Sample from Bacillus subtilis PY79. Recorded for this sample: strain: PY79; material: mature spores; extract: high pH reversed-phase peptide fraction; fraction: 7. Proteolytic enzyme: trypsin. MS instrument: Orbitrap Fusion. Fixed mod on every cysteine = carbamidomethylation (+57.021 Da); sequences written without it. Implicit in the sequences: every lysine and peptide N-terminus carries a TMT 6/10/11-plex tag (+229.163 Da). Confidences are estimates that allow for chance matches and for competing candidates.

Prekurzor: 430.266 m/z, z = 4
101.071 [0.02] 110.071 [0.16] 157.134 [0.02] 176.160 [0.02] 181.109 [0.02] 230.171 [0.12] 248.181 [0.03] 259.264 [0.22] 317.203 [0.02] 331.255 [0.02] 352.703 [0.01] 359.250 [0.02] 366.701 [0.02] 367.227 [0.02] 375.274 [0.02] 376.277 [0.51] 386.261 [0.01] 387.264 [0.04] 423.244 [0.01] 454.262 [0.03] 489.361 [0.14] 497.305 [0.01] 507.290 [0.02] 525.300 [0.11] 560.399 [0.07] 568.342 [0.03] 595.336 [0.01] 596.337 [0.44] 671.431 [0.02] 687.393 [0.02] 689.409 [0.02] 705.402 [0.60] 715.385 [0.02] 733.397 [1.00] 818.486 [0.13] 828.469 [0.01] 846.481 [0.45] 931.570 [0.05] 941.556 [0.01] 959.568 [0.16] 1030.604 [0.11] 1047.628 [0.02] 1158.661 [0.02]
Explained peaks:
376.28: y1 +K
489.36: y2 +I
560.40: y3 +A
367.23: b1 +H
454.26: b2 +S
525.30: b3 +A
596.34: b4 +A
733.40: b5 +H
846.48: b6 +L
959.57: b7 +L
1030.60: b8 +A
1158.66: b9 +Q
359.25: y1-NH3
671.43: y4-NH3
507.29: b3-H2O
715.39: b5-H2O
828.47: b6-H2O
941.56: b7-H2O
497.31: a3
568.34: a4
705.40: a5
818.49: a6
931.57: a7
101.07: imm Q
110.07: imm H
230.17: tag ion
Proposed sequence: HSAAHLLAQAIK - 99%
Elemental formula: C72[13C]8H134N20[15N]2O19
Calculated mass: 1717.0405 Da
Explained intensity: 89%
Bonds covered: 11 of 11
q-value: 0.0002
From protein: Threonine--tRNA ligase 1 (thrS, P18255)
Organism: Bacillus subtilis
Residues whose order the peaks leave open: none